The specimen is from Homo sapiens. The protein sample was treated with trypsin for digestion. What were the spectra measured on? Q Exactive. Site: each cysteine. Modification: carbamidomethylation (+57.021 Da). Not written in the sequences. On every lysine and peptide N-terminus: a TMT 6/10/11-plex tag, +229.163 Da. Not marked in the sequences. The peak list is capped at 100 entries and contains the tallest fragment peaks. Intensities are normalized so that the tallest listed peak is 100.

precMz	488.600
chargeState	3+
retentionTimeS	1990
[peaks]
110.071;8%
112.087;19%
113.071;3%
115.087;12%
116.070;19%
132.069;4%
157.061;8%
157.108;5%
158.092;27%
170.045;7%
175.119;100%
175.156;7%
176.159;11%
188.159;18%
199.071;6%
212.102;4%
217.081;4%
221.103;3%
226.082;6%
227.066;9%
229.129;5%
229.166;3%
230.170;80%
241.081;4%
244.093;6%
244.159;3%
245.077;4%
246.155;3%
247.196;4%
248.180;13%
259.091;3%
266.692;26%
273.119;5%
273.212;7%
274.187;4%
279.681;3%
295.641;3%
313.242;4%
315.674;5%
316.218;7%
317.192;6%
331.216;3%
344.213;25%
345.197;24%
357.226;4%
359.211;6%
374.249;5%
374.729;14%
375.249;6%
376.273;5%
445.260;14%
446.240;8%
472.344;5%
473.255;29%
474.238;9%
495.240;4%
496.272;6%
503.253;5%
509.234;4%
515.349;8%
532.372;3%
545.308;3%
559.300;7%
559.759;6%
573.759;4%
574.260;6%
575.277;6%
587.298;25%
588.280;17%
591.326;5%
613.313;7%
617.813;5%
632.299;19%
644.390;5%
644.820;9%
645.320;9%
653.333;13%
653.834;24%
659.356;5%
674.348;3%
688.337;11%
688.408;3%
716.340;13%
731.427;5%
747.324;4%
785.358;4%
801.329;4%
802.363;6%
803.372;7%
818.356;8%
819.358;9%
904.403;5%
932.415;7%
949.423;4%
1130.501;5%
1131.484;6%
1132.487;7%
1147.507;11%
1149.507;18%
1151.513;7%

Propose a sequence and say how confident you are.
NENESEKR
Match probability: 99%

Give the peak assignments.
175.119 y1 | 532.372 y2 | 266.692 y2++ | 331.216 y3++ | 374.729 y4++ | 496.272 y6++ | 344.213 b1 | 473.255 b2 | 587.298 b3 | 716.340 b4 | 803.372 b5 | 932.415 b6 | 157.108 y1-H2O | 158.092 y1-NH3 | 515.349 y2-NH3 | 644.390 y3-NH3 | 731.427 y4-NH3 | 785.358 b5-H2O | 316.218 a1 | 445.260 a2 | 559.300 a3 | 112.087 immonium R-NH3 | 230.170 intact tag

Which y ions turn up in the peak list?
y1, y2, y3, y4 and y6.